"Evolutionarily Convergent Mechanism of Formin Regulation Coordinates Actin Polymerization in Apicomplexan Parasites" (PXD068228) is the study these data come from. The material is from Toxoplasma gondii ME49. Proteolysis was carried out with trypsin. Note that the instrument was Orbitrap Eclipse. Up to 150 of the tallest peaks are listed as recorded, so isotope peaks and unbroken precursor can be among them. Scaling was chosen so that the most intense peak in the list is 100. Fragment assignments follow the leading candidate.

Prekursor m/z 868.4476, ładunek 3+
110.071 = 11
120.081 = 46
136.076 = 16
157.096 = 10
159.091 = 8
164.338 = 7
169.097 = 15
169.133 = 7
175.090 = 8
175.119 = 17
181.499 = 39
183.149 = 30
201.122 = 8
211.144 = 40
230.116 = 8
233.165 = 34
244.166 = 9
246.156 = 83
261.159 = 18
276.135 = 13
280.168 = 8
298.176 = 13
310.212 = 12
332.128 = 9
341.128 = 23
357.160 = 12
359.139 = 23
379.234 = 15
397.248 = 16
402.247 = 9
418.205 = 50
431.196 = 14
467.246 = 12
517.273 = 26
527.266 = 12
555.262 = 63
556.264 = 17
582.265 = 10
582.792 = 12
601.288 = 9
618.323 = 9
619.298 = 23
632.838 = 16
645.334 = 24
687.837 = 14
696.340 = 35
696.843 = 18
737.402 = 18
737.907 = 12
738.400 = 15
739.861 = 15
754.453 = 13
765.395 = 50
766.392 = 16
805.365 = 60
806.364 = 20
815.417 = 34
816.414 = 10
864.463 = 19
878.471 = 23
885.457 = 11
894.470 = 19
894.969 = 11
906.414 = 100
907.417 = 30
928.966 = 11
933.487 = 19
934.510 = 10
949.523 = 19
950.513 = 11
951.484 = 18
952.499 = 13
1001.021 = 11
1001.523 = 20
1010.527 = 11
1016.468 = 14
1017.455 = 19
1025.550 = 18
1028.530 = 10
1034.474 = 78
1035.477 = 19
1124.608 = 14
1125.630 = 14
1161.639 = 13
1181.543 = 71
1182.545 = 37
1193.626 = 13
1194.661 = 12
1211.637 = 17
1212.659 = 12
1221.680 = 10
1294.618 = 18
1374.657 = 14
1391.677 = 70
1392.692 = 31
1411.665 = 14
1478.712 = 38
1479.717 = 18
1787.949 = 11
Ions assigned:
ion	m/z
y1 +R	175.119
y2 +A	246.156
y4 +GD	418.205
y5 +V	517.273
y6 +Q	645.334
y7 +C(cam)	805.365
y8 +T	906.414
y9 +Q	1034.474
y10 +F	1181.543
y11 +L	1294.618
y12 +P	1391.677
y12^2	696.340
y13 +S	1478.712
y13^2	739.861
y16^2 +PLV	894.470
b2 +FL	261.159
b5 +PTC(cam)	619.298
b7 +PV	815.417
b9 +PL	1025.550
b10 +V	1124.608
b11 +S	1211.637
y9-H2O	1016.468
y9-NH3	1017.455
y10-H2O^2	582.265
y12-NH3	1374.657
y12-NH3^2	687.837
y16-H2O^2	885.457
b5-H2O	601.288
b11-H2O	1193.626
a2	233.165
internal-VG	157.096
internal-LP-CO	183.149
internal-LP	211.144
internal-QT	230.116
internal-FQ	276.135
internal-SPL-H2O	280.168
internal-SPL	298.176
internal-VPL	310.212
internal-PTC(cam)-H2O	341.128
internal-C(cam)PV	357.160
internal-PTC(cam)	359.139
internal-PLVS	397.248
internal-PTC(cam)PV	555.262
imm. F	120.081
internal-PTC(cam)PV 13C	556.264
y12^2 13C	696.843
y7 13C	806.364
b7 13C	816.414
y16^2 13C	894.969
y8 13C	907.417
y9 13C	1035.477
y10 13C	1182.545
y12 13C	1392.692
y13 13C	1479.717
Candidates:
- FLPTC(cam)PVPLVSPLFQTC(cam)QVGDAR isolated at M+1, probability 90%
Monoisotopic mass: 2601.3084 Da | Matched intensity: 70% | Bond coverage: 16 of 22 | Neutral mass: 2602.321 Da (M+1 peak)